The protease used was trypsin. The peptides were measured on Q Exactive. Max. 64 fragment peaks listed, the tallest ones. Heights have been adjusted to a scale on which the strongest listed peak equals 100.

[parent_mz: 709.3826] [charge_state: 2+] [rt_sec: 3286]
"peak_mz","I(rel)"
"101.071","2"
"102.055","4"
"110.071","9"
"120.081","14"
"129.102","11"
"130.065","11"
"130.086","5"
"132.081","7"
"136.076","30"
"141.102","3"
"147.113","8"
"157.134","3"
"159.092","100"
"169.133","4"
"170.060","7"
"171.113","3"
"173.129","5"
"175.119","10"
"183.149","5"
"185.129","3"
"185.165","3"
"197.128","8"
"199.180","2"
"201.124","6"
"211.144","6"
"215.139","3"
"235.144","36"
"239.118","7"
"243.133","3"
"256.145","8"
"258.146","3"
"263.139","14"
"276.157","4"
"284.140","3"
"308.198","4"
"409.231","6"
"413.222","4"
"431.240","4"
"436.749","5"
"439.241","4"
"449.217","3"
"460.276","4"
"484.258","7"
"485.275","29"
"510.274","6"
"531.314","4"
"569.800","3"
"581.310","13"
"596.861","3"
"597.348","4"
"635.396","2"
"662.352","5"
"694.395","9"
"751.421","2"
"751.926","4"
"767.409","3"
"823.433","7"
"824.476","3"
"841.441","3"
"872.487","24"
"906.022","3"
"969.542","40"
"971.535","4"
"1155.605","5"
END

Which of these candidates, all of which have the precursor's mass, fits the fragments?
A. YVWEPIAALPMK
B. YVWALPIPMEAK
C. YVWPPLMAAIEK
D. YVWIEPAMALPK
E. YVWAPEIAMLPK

Best fit: C

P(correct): 0.99
Fragment ions:
102.055  immonium E
129.102  y1-H2O
130.086  y1-NH3
136.076  immonium Y
147.113  y1
157.134  internal AI-CO
159.092  immonium W
183.149  internal PL-CO
185.129  internal AI
211.144  internal PL
215.139  internal IE-CO
235.144  a2
243.133  internal IE
256.145  internal WP-CO
258.146  y2-H2O
263.139  b2
276.157  y2
284.140  internal WP
308.198  internal PPL
413.222  internal PLMA
436.749  y8^2
449.217  b3
460.276  y4
484.258  internal PLMAA
485.275  y9^2
510.274  internal PPLMA
531.314  y5
569.800  y10-NH3^2
581.310  internal PPLMAA
662.352  y6
872.487  y8
969.542  y9